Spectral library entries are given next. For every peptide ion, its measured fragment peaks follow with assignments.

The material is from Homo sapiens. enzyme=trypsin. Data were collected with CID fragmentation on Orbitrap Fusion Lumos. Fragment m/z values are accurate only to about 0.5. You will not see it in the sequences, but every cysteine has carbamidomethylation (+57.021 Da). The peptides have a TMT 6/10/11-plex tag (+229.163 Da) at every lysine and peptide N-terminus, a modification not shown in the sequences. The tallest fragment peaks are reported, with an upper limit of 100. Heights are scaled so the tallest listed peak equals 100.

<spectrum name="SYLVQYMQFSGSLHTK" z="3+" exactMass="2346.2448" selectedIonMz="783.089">
<mz>230.12 298.82 307.62 346.56 376.26 377.27 410.88 423.17 427.33 436.47 471.06 475.30 476.45 477.29 478.30 480.00 492.49 544.29 553.48 557.67 558.33 593.34 594.32 596.36 597.38 600.01 603.34 604.35 608.66 609.30 614.36 615.29 618.36 622.13 673.44 674.41 683.09 692.38 693.39 695.64 727.46 728.41 739.36 755.85 764.70 765.45 767.60 771.46 772.27 774.41 814.48 815.45 820.48 821.44 822.40 871.48 872.47 878.37 893.51 922.42 935.89 936.50 940.49 941.44 958.55 959.55 962.54 963.45 964.97 983.49 984.54 987.00 1060.07 1086.76 1087.54 1088.47 1091.51 1095.71 1096.73 1097.62 1105.58 1106.62 1114.56 1115.51 1116.47 1190.57 1217.71 1233.62 1234.61 1237.68 1242.59 1243.58 1336.70 1390.60 1407.74 1408.77 1477.62 1621.63 1716.73 1734.72</mz>
<abundance>9 18 13 8 42 13 8 8 8 10 13 8 7 70 24 32 55 11 18 15 13 33 10 27 11 8 9 10 12 7 100 38 7 8 8 9 15 46 23 64 22 10 11 10 15 14 8 54 17 9 14 8 89 53 7 34 21 7 7 14 11 47 13 9 45 35 11 8 9 55 47 35 7 11 17 8 9 30 16 11 27 25 30 32 7 14 7 9 9 13 24 30 8 13 13 10 11 8 11 11</abundance>
<ion>"" "" "y3++" "" "y1+" "y1+ iso1" "b5++" "" "y6-H2O++" "y6++" "" "" "" "y2+" "y2+ iso1" "y7++" "b6++" "y8-H2O++" "y8++" "" "" "b3+" "b3+ iso1" "y3-H2O+" "" "" "" "" "" "" "y3+" "y3+ iso1" "" "b8++" "" "" "y10++" "b4+" "b4+ iso1" "b9++" "y4+" "y4+ iso1" "b10++" "" "y11++" "" "b11++" "" "" "" "y5+" "y5+ iso1" "b5+" "b5+ iso1" "" "y6+" "y6+ iso1" "y13++" "" "" "b14++" "" "y7-H2O+" "y7-H2O+ iso1" "y7+" "y7+ iso1" "" "" "" "b6+" "" "" "" "" "y8-H2O+" "y8-H2O+ iso1" "" "" "" "" "y8+" "" "b7+" "" "" "" "" "y9+" "" "" "b8+" "" "" "" "" "" "" "" "" ""</ion>
</spectrum>
P(correct): 99%

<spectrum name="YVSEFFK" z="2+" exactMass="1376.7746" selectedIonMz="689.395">
<mz>230.18 365.20 376.23 393.22 446.20 460.16 463.16 464.27 473.25 490.40 492.27 523.30 529.48 561.35 562.88 567.79 572.50 575.29 576.20 579.27 588.28 589.41 594.72 605.48 606.51 610.52 611.47 622.99 624.08 626.65 630.50 631.44 632.67 634.12 638.36 644.50 645.26 646.08 653.32 654.33 656.44 657.32 658.36 661.36 662.26 663.32 664.29 665.59 666.61 667.49 668.48 669.58 670.37 671.31 672.28 673.54 674.60 676.84 677.65 678.25 680.45 705.64 708.37 720.51 723.58 725.22 731.04 742.77 746.68 748.52 749.38 758.43 759.53 775.01 781.36 790.47 793.61 799.47 827.57 855.45 868.39 886.45 887.34 891.35 919.20 974.49 975.48 985.49 986.44 1002.46 1020.49 1035.42 1148.54 1202.58 1203.50 1219.62 1220.60 1221.55 1222.59 1223.59</mz>
<abundance>36 20 40 62 18 5 5 15 7 5 55 39 5 7 6 6 5 7 7 24 8 7 5 9 5 8 7 6 5 7 5 7 7 6 5 9 6 5 7 9 10 17 15 5 8 8 11 9 5 14 16 18 62 35 33 16 14 7 7 7 44 5 52 5 5 5 8 5 10 6 17 5 5 5 6 8 5 21 8 32 6 100 9 6 5 7 5 79 7 29 12 5 35 9 5 70 66 24 56 43</abundance>
<ion>"" "a1+" "y1+" "b1+" "" "" "" "a2+" "" "" "b2+" "y2+" "" "b3-H2O+" "" "" "" "" "" "b3+" "" "" "" "" "" "" "" "" "" "" "" "" "" "" "" "" "" "" "y3-NH3+" "" "" "" "" "" "" "" "" "" "" "" "" "" "y3+" "y3+ iso1" "" "" "" "" "" "" "parent-H2O++" "" "b4+" "" "" "" "" "" "" "" "" "" "" "" "y4-H2O+" "" "" "y4+" "" "b5+" "y5-H2O+" "y5+" "y5+ iso1" "" "" "a6+" "" "y6+" "y6+ iso1" "b6+" "" "" "" "" "" "" "" "" "" ""</ion>
</spectrum>
P(correct): 99%